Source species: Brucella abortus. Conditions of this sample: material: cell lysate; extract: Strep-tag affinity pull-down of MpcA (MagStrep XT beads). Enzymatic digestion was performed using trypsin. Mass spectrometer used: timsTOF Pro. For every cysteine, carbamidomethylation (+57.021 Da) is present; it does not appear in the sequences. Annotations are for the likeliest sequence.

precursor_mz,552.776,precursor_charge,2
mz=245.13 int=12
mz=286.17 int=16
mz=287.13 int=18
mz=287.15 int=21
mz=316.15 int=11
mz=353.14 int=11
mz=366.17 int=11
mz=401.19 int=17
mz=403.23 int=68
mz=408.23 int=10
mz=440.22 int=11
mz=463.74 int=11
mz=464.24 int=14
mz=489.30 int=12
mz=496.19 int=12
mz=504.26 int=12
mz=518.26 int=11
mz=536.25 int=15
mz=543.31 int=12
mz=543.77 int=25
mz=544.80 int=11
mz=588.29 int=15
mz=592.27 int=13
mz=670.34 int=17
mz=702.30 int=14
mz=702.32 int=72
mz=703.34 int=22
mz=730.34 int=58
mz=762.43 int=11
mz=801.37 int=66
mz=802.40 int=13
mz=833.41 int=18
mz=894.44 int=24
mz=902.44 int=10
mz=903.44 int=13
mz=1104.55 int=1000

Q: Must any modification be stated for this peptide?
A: None to report.

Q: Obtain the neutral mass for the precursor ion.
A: The expression (m/z − 1.00728) × 2 evaluates to 1103.537 Da.

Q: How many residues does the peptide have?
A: Length: 9 residues.

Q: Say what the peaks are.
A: y3 at 403.23, y4 at 518.26, y6 at 730.34, y7 at 801.37, y7(2+) at 401.19, b6 at 702.32, y2-NH3 at 287.13, b2-H2O at 286.17, b2-NH3 at 287.15, prec-H2O(2+) at 543.77, prec at 1104.55

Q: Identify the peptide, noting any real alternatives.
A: {"FRAPDDVER": 0.99}

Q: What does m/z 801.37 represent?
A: It is y7 at m/z 801.37: the last 7 residues (APDDVER), charge 1+.

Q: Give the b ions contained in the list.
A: b6.

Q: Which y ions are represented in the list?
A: y3, y4, y6 and y7.